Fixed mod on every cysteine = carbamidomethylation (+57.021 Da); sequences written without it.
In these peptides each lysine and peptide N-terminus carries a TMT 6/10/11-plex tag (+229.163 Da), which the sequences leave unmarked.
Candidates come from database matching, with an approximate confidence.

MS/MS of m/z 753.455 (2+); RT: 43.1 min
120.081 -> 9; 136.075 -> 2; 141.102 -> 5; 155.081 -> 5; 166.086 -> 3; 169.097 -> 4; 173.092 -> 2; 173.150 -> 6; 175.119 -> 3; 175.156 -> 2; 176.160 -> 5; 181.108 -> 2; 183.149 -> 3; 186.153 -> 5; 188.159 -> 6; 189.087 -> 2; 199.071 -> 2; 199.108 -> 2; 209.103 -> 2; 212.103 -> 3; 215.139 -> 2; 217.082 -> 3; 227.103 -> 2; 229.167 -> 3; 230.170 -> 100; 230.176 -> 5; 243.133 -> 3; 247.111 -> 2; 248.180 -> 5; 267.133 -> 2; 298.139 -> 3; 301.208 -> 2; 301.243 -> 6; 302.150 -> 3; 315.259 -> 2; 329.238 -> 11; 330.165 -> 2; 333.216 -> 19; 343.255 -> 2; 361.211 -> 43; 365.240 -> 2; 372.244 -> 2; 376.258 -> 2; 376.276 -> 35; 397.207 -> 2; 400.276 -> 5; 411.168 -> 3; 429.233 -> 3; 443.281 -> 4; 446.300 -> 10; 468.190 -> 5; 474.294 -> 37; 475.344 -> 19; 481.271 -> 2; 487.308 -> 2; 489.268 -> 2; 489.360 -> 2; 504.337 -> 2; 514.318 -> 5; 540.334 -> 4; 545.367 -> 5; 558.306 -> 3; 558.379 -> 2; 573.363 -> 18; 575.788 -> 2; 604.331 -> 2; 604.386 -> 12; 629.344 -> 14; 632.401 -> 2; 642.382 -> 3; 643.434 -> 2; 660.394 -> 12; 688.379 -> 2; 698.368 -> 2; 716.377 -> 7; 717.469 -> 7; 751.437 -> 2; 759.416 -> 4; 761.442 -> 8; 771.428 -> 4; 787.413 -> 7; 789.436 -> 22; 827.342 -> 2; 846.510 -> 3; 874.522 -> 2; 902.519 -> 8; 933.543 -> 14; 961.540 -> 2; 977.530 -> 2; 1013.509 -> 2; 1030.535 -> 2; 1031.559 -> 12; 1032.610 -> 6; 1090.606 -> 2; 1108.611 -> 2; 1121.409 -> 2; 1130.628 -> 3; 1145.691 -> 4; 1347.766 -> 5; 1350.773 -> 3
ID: MLVSEIEVK, 99%
Cleavages seen: 8 of 8
Protein's organism: Rattus norvegicus
Measured neutral mass: 1504.895 Da
Order taken from the database: none
Fragment annotation: {"189.087": "int(SE-CO)", "199.071": "int(SE-H2O)", "215.139": "int(EI-CO)", "217.082": "int(SE)", "230.170": "whole tag", "243.133": "int(EI)", "330.165": "int(SEI)", "333.216": "a1", "361.211": "b1", "376.276": "y1", "429.233": "int(LVSE)", "446.300": "a2", "474.294": "b2", "475.344": "y2", "545.367": "a3", "573.363": "b3", "604.386": "y3", "632.401": "a4", "642.382": "b4-H2O", "660.394": "b4", "717.469": "y4", "761.442": "a5", "771.428": "b5-H2O", "789.436": "b5", "846.510": "y5", "874.522": "a6", "902.519": "b6", "933.543": "y6", "1031.559": "b7", "1032.610": "y7", "1130.628": "b8", "1145.691": "y8"}

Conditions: The sample was taken from Rattus norvegicus. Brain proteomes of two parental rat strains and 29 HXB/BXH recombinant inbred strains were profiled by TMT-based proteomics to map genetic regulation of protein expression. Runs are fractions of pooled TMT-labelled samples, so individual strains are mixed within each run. For digestion, trypsin was used. The instrument in this experiment was Orbitrap Fusion; ions were fragmented by HCD.